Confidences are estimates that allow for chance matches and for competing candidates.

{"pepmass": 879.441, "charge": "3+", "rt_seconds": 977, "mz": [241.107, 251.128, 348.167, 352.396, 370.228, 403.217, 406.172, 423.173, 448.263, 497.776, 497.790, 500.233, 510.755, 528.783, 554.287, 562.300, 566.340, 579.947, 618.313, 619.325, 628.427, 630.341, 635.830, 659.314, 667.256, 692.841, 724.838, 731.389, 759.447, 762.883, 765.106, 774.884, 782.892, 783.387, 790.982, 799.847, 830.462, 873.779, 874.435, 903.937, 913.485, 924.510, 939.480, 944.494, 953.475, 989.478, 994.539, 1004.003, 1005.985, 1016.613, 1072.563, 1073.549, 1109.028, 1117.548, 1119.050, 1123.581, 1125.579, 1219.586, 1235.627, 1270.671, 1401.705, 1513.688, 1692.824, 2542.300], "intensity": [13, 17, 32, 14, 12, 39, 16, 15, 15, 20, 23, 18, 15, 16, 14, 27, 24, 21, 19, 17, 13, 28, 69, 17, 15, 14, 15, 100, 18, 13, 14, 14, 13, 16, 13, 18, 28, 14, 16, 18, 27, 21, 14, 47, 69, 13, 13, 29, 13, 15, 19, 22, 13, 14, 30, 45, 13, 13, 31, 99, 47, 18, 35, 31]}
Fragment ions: 403.217 (y3 +PMR) | 630.341 (y5 +LN) | 731.389 (y6 +T) | 830.462 (y7 +V) | 944.494 (y8 +N) | 1072.563 (y9 +Q) | 1235.627 (y10 +Y) | 618.313 (y10^2+) | 566.340 (b5) | 994.539 (b9) | 497.776 (b9^2+) | 1123.581 (b10 +E) | 562.300 (b10^2+) | 1270.671 (b11 +F) | 635.830 (b11^2+) | 1401.705 (b12 +M) | 782.892 (b13^2+ +Y) | 1692.824 (b14 +Q) | 903.937 (b15^2+ +N) | 953.475 (b16^2+ +V) | 1004.003 (b17^2+ +T) | 1117.548 (b19^2+ +LN) | 500.233 (y4-17) | 692.841 (b12-17^2+) | 1109.028 (b19-17^2+) | 873.779 (precursor-17^3+) | 406.172 (internal YQN) | 423.173 (internal MYQ) | 783.387 (b13^2+ iso1)
Peptide: NVRPVTQQAEFMYQNVTLNPMR
Est. probability: 0.99
Modifications: none
Molecular formula: C114H182N34O34S2
Theoretical neutral mass: 2635.2999 Da
Share of listed intensity explained: 61%
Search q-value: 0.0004
Neutral mass: 2635.301 Da

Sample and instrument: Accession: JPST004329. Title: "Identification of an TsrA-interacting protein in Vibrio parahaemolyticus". Conditions of this sample: organism: Vibrio parahaemolyticus; strain: RIMD2210633. The peptides come from proteins digested with trypsin.